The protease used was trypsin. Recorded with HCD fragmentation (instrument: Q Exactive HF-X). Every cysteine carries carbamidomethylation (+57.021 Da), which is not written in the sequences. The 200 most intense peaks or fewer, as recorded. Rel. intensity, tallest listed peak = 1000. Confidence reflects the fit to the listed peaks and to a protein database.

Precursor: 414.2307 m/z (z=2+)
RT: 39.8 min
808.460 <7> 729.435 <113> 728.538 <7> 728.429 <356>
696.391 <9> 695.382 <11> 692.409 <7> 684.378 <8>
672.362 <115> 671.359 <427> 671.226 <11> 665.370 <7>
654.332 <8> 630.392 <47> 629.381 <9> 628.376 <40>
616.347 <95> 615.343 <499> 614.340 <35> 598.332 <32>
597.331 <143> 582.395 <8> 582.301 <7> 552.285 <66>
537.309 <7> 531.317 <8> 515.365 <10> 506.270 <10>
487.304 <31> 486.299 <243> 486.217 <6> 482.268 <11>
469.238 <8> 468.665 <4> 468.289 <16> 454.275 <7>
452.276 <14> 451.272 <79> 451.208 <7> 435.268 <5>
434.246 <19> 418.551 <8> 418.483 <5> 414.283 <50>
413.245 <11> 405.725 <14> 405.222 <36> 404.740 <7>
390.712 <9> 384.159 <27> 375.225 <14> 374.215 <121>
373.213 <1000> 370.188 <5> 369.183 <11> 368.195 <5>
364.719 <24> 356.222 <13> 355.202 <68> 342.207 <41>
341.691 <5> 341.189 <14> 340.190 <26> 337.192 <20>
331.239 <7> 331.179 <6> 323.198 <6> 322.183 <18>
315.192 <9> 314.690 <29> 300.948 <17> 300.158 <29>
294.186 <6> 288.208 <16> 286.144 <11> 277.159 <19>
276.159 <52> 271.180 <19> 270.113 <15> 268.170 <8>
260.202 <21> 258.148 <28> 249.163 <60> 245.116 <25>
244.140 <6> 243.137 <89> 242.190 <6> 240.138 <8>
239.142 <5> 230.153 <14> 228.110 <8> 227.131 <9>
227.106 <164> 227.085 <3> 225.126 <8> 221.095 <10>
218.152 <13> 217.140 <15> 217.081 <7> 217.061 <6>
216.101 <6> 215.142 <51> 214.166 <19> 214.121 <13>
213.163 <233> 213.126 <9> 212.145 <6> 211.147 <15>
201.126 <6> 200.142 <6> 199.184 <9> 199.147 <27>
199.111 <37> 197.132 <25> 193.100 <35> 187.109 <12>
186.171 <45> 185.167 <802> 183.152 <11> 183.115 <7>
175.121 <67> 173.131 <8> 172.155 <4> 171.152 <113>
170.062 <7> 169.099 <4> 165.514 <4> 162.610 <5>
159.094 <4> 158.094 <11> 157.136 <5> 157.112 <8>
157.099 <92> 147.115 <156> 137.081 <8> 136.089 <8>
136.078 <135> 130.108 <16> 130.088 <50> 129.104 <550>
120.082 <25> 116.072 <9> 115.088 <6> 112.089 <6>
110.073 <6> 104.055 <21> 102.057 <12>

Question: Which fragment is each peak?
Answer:
ion	m/z
y1 +R	175.121
y2 +L	288.208
y3 +Y	451.272
y4 +Y	614.340
y5 +G	671.359
b2 +GV	157.099
b3 +G	214.121
y1-18	157.112
y1-17	158.094
y2-17	271.180
y3-17	434.246
y5-17	654.332
a2	129.104
precursor-18^2+	405.222
internal GYY	384.159
immonium R-17	112.089
immonium Y	136.078
a2 isotope	130.108
immonium Y isotope	137.081
precursor-18^2+ isotope	405.725
y3 isotope	452.276
y5 isotope	672.362

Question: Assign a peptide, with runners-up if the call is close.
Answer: GVGYYLR 98%
Likely interfering peptide: VLELPEK (2+, m/z 414.25): y1 147.115, b2 213.163, y2 276.159, b3 342.207, y3 373.213, y4 486.299, y5 615.343, y6 728.429